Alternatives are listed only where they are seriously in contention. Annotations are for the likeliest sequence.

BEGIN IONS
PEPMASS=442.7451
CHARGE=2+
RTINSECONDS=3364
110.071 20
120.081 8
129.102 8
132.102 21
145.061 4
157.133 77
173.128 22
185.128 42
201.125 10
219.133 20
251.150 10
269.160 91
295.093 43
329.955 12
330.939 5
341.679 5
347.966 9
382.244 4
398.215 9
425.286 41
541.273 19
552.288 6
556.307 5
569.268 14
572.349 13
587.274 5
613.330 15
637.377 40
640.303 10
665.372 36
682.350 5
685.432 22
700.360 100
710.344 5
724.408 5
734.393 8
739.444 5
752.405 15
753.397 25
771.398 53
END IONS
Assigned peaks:
110.071  imm H
132.102  y1
145.061  internal-SG
157.133  a2
185.128  b2
251.150  y2-18
269.160  y2
341.679  y7-18^2
382.244  y3
556.307  y5
613.330  y6
682.350  y7-18
700.360  y7
771.398  y8
Candidates:
#1 LASGSSIHL - 99%
Calculated monoisotopic mass: 883.4763 Da | Mass error: -0.8 ppm | Intensity explained: 52% | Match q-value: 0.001 | From protein: Transducin beta-like protein 2 (TBL2, Q9Y4P3)

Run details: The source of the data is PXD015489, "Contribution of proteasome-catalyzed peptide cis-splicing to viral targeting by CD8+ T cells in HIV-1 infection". Taxon: Homo sapiens. Sample details: strain: CD4.221 HLA-C*03:03 transfectant; material: B cell line cells; treatment: HIV-1 NL4-3 infection; extract: HLA class I-bound peptides (W6/32 immunoprecipitation). These peptides were analyzed without prior protease digestion. MS used: Orbitrap Fusion Lumos.